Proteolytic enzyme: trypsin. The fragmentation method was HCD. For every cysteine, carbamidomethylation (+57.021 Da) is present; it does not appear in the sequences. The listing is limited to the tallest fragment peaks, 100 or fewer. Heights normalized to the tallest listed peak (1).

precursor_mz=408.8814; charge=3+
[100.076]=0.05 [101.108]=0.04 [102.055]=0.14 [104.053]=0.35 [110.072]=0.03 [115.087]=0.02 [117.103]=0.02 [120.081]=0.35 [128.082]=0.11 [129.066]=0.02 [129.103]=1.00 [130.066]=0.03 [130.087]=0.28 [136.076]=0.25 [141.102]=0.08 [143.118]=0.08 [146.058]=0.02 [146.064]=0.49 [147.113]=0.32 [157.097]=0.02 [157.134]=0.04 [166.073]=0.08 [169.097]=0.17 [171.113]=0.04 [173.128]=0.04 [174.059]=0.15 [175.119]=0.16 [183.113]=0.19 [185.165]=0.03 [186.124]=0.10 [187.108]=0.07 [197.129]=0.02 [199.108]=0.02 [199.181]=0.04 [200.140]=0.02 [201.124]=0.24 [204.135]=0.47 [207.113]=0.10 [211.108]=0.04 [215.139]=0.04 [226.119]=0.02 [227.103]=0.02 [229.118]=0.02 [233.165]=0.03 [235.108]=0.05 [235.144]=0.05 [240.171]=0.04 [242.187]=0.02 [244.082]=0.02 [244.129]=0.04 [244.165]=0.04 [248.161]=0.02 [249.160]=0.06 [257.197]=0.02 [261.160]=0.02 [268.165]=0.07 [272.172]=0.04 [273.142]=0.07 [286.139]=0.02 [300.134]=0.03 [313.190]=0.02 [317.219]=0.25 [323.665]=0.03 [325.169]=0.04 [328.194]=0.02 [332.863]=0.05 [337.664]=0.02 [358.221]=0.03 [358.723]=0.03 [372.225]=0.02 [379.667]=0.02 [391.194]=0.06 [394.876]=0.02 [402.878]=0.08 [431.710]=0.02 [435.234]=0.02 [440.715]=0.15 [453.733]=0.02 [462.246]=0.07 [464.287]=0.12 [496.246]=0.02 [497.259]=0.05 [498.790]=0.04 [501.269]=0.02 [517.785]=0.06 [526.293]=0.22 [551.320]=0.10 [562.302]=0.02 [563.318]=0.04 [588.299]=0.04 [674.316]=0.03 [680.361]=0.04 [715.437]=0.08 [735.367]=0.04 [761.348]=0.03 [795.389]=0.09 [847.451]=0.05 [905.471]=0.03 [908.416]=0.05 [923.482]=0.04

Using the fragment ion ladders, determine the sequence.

The precursor m/z of 408.8814 at charge 3+ translates to a neutral mass of 1223.622 Da.

Start at 19.018 (water plus a proton) and follow the y series from the C-terminus:
y1 147.113: +128.095 = K
y2 204.135: +57.022 = G
y3 317.219: +113.084 = L/I
y4 464.287: +147.068 = F
y5 551.320: +87.033 = S
y6 680.361: +129.041 = E
y7 795.389: +115.028 = D
y8 923.482: +128.093 = K
End of the y ladder to MH+: 301.15 = a gap, left open

b series | from N-terminus | start H+ (1.007):
b1 174.059: +173.052 = M with the terminal +42.01
b? 674.316: +500.257 = a gap, left open
b? 761.348: +87.032 = S
b? 908.416: +147.068 = F
Difference between MH+ less water and the last b ion: 298.20 = a gap, left open

Joining the ladders at b 174.059 and y 923.482: 128.10 = K

This spectrum was matched to [+42.0106]-MKKDESFLGK, which has a computed mass of 1223.622 Da. The ladders do not distinguish L from I.

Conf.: high
What each peak is:
y1-H2O: 129.103
a1: 146.064
y2: 204.135
imm F: 120.081
imm M: 104.053
y1: 147.113
y1-NH3: 130.087
y3: 317.219
y9++: 526.293
b1: 174.059
imm E: 102.055
y4: 464.287
y5: 551.320
b3-NH3++: 207.113
y2-H2O: 186.124
y7: 795.389
internal LG-CO: 143.118
precursor-H2O+++: 402.878
y8++: 462.246
b4++: 273.142
y2-NH3: 187.108
y9-NH3++: 517.785
b7: 908.416
internal SF: 235.108
y8: 923.482
imm K: 101.108
internal LG: 171.113
y6: 680.361
internal KD: 244.129
b6: 761.348
internal FL-CO: 233.165
y8-H2O: 905.471
b5: 674.316
internal KKDE: 501.269
internal KKD: 372.225
internal KK: 257.197
b5++: 337.664
y8-NH3++: 453.733
internal FL: 261.160